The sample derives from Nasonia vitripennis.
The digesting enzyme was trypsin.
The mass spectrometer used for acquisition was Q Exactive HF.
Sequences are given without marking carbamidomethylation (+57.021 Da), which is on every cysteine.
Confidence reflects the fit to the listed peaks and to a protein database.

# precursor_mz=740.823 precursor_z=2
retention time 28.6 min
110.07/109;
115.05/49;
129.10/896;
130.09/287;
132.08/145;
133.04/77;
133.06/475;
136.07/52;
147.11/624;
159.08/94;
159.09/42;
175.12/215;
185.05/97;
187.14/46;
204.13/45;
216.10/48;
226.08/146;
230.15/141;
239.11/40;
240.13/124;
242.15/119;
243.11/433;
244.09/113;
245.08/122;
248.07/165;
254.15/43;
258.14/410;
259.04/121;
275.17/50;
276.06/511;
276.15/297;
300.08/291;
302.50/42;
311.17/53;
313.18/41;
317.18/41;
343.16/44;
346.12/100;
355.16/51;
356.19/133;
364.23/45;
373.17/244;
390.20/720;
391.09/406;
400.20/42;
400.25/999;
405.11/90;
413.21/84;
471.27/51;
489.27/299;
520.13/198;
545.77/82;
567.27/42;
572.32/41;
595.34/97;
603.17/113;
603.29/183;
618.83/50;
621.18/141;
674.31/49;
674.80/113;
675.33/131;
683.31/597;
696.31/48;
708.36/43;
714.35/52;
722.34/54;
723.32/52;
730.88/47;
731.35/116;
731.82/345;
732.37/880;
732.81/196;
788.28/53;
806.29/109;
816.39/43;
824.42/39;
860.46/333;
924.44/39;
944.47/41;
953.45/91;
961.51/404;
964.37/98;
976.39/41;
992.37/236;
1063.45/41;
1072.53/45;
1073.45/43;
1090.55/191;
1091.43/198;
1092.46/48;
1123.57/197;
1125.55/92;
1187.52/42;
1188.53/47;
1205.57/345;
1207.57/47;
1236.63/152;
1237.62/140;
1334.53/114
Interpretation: DCDETKGWVNEK (confidence 0.99)
Modified residues: only the fixed ones
Chemical formula: C61H93N17O24S
Intensity explained: 63%
Backbone bonds with an ion: 11 of 11
Precursor neutral mass: 1479.631 Da
Residues whose order the peaks leave open: none
Peak identities: {"129.10": "y1-H2O", "732.37": "y6", "390.20": "y3", "147.11": "y1", "683.31": "y11 2+", "276.06": "b2", "258.14": "y2-H2O", "391.09": "b3", "961.51": "y8", "731.82": "precursor-H2O 2+", "1205.57": "y10", "860.46": "y7", "489.27": "y4", "276.15": "y2", "130.09": "y1-NH3", "373.17": "y3-NH3", "992.37": "b8", "520.13": "b4", "1090.55": "y9", "603.29": "y10 2+", "248.07": "a2", "226.08": "int NE-H2O", "230.15": "int TK", "621.18": "b5", "245.08": "int DE", "1334.53": "b11", "244.09": "int NE", "603.17": "b5-H2O", "674.80": "y11-NH3 2+", "806.29": "b7", "346.12": "int DET", "964.37": "a8", "405.11": "int CDE", "545.77": "y9 2+", "133.04": "imm. C(cam)", "788.28": "b7-H2O", "714.35": "y6-H2O", "471.27": "int KGWV", "216.10": "int NE-CO", "1188.53": "y10-NH3", "1072.53": "y9-H2O", "343.16": "int VNE", "1073.45": "b9-H2O", "159.09": "imm. W", "400.20": "int WVN", "944.47": "y8-NH3"}